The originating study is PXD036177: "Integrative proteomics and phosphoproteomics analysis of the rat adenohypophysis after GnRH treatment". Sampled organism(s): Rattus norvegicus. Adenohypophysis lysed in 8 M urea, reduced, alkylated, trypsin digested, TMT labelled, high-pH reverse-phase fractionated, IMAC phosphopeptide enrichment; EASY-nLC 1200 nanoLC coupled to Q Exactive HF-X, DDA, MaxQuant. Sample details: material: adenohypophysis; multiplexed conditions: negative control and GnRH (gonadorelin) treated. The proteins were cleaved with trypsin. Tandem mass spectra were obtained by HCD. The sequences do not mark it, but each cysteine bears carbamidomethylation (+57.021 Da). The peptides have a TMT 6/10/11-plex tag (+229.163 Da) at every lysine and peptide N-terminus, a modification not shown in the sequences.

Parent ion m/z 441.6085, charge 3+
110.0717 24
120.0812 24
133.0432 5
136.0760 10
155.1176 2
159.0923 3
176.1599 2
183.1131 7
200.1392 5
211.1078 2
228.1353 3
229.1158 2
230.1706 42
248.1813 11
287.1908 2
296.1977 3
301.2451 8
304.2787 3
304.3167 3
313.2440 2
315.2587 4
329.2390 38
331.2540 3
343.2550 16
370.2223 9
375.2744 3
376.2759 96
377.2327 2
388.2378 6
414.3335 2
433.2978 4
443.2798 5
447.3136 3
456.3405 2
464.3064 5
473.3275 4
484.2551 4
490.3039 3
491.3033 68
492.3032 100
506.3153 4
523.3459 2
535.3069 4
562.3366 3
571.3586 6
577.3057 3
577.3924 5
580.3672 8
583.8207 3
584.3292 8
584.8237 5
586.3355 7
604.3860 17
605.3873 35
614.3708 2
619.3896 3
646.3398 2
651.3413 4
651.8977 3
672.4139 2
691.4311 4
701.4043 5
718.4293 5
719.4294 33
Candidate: VYINLDK (99%)
Formula: C56[13C]8H105N11[15N]2O16; Calculated monoisotopic mass: 1321.8011 Da; Neutral mass: 1321.804 Da; Order not fixed by the main ion series: none
Interpreted peaks: 492.3032 -> b2, 376.2759 -> y1, 491.3033 -> y2, 230.1706 -> tag ion, 329.2390 -> b1, 605.3873 -> b3, 719.4294 -> b4, 604.3860 -> y3, 136.0760 -> imm Y, 301.2451 -> a1, 200.1392 -> internal IN-28, 464.3064 -> a2, 718.4293 -> y4, 701.4043 -> y4-17, 577.3924 -> a3, 691.4311 -> a4, 228.1353 -> internal IN